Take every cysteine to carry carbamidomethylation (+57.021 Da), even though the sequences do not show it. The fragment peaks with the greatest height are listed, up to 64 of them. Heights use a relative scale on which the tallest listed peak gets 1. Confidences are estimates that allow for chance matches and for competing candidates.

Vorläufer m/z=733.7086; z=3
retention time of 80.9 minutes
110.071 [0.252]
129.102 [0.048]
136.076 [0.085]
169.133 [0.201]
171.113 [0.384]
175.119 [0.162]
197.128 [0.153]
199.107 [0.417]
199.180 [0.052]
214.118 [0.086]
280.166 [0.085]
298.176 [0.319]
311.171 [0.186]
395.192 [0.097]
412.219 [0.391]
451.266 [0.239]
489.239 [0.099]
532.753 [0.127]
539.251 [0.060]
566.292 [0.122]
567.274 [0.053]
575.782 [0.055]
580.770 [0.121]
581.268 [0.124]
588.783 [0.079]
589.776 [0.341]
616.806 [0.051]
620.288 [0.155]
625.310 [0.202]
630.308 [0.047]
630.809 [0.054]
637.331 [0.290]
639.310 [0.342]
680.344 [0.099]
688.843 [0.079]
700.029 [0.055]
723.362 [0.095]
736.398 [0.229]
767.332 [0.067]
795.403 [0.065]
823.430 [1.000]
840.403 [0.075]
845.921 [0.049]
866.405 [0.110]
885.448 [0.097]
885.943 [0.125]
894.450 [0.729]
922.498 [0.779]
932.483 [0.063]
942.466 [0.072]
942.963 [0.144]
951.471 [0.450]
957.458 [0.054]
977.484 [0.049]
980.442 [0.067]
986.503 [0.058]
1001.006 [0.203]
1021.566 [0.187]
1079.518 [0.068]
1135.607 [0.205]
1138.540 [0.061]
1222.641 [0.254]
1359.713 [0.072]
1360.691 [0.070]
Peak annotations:
y1+: 175.12
y3+: 451.27
y4+: 566.29
y5+: 637.33
y6+: 736.40
y7+: 823.43
y8+: 922.50
y9+: 1021.57
y10+: 1135.61
y11+: 1222.64
y12+: 1359.71
y14++: 795.40
y15++: 845.92
y16++: 894.45
y17++: 951.47
y18++: 1001.01
b2+: 199.11
b3+: 298.18
b4+: 412.22
b8+: 840.40
b9++: 489.24
b10++: 532.75
b11++: 589.78
b12++: 639.31
b13++: 688.84
y16-H2O++: 885.45
y16-NH3++: 885.94
y17-H2O++: 942.47
y17-NH3++: 942.96
b3-H2O+: 280.17
b4-NH3+: 395.19
b11-H2O++: 580.77
b12-H2O++: 630.31
b17-NH3++: 866.41
a2+: 171.11
internal-PV-CO: 169.13
internal-PV: 197.13
internal-VN: 214.12
internal-PVN: 311.17
imm(H): 110.07
imm(Y): 136.08
b11-H2O++ iso1: 581.27
b12-H2O++ iso1: 630.81
Best candidate: TPVNPTTEHSNVVSVADYIR
Confidence in the match: 98%
Modifications: none
Calculated monoisotopic mass: 2198.0968 Da
Mass error: +3.3 ppm
Share of listed intensity explained: 86%
Backbone bonds with an ion: 16 of 19
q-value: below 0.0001
Measured neutral mass: 2198.104 Da
Residues whose order the peaks leave open: T1-P2, T7-E8, Y18-I19

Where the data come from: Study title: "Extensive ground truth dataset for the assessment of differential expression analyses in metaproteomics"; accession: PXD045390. A ground-truth metaproteomics dataset built to benchmark statistical methods for differential protein abundance. Six microbes were grown in biological quadruplicate under one or two conditions (temperature, light, medium, or closely related strains) and their peptides were mixed at defined ratios into three background matrices (mouse feces, sterile corn root, gnotobiotic mouse feces), giving 13 mixes of different complexity in quadruplicate; pure cultures were also measured. Protease used: trypsin. Spectra were recorded on Orbitrap Exploris 480 using HCD fragmentation.